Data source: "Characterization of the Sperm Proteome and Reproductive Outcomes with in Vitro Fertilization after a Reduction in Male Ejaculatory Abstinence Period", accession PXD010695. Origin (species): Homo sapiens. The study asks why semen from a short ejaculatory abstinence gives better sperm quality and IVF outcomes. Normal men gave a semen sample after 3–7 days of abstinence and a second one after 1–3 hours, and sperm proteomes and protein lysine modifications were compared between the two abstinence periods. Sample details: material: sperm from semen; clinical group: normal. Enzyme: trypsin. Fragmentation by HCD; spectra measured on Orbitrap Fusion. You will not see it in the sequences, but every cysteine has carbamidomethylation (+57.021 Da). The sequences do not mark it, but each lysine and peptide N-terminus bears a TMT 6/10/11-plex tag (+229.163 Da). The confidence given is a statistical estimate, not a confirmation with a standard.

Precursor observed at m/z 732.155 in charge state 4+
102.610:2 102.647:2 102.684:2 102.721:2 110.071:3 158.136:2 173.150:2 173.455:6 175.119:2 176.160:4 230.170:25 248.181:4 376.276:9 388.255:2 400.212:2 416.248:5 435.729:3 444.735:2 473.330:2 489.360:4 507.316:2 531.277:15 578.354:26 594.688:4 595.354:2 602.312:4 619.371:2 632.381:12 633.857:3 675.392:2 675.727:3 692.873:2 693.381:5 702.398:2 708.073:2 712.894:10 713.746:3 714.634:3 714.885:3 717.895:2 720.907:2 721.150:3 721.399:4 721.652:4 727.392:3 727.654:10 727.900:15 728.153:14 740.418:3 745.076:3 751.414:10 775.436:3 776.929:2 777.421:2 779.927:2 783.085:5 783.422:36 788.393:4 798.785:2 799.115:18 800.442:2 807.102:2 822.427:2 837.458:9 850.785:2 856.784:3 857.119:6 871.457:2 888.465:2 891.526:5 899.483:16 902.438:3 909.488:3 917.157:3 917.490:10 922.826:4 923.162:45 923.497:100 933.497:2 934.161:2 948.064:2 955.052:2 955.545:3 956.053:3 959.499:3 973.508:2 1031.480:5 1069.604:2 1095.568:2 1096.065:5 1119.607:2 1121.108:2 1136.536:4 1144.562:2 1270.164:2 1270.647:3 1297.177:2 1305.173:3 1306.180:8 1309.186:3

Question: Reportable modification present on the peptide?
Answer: No modification to report.

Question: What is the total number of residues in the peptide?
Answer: Peptide length = 17 residues.

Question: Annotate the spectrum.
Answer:
230.170,whole tag
376.276,y1
388.255,a1
416.248,b1
507.316,y2
531.277,b2
578.354,y3
594.688,y10+++
602.312,b3
632.381,y11+++
633.857,y7++
675.392,y12+++
675.727,y12+++ 13C
693.381,y4
712.894,y9++
727.654,prec-H2O++++
727.900,prec-NH3++++
728.153,prec-NH3++++ 13C
745.076,b13+++
751.414,b8++
775.436,y14+++
779.927,b9++
783.422,b14+++
788.393,b4
799.115,y15+++
807.102,b15+++
822.427,y5
837.458,y16+++
850.785,b16+++
891.526,y10++
902.438,b5
948.064,y11++
1031.480,b6
1069.604,y13++
1144.562,b7

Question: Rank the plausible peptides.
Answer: WDAWNELKGTSKEDAMK (confident, 99%)

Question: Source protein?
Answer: Acyl-CoA-binding protein (DBI, P07108), residues 56 to 72.

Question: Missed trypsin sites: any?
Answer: Yes, 2: after K8 and K12.

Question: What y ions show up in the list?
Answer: y1, y2, y3, y4, y5, y7, y9, y10, y11, y12, y13, y14, y15 and y16.